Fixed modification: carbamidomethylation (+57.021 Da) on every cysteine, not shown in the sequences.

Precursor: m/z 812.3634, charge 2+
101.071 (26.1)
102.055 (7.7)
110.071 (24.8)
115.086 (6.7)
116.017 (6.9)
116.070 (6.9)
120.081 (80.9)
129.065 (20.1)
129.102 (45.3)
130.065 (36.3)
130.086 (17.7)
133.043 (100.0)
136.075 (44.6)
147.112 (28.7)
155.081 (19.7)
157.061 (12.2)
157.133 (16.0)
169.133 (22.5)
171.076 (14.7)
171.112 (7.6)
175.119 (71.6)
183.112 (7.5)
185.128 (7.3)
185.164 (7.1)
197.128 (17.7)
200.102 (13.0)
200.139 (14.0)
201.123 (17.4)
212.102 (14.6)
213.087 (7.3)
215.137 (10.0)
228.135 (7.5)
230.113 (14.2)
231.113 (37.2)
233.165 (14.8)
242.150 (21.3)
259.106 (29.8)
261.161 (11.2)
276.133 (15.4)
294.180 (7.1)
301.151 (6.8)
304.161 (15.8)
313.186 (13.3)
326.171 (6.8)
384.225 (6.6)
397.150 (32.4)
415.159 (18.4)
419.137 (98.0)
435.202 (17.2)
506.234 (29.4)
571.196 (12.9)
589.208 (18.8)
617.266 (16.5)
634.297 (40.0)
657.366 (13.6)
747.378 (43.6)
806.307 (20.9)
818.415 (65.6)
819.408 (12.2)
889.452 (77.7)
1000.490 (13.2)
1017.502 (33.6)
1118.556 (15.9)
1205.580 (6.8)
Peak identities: y(1) +R = 175.119; y(2) +E = 304.161; y(3) +M = 435.202; y(4) +A = 506.234; y(5) +Q = 634.297; y(6) +L = 747.378; y(7) +A = 818.415; y(8) +A = 889.452; y(9) +Q = 1017.502; y(10) +T = 1118.556; y(11) +S = 1205.580; b(2) +[Gln->pyro-Glu]-QF = 259.106; b(3) +C = 419.137; b(7) = 806.307; y(5)-NH3 = 617.266; y(9)-NH3 = 1000.490; b(5)-H2O = 589.208; a(2) = 231.113; int. AL-CO = 157.133; int. AL = 185.128; int. QA = 200.102; int. TQ-H2O = 212.102; int. TQ = 230.113; int. LQ = 242.150; int. TQA = 301.151; int. ALQ = 313.186; int. QAAL = 384.225; imm. Q = 101.071; imm. E = 102.055; imm. F = 120.081; imm. C(cam) = 133.043
Hits:
#1 [Gln->pyro-Glu]-QFCSTQAALQAMER [99%]
Molecular formula: C67H106N20O23S2
Calculated monoisotopic mass: 1622.7181 Da
Neutral mass: 1622.712 Da
Residues whose order the peaks leave open: Q1-F2

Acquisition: Organism of origin: Homo sapiens. The sample: strain: HUVEC (primary human umbilical vein endothelial cells); material: endothelial cells; treatment: interleukin 1-beta; extract: nuclear protein fraction; method: label-free DDA, Q Exactive. The protein sample was treated with trypsin for digestion. Fragmentation was carried out by HCD.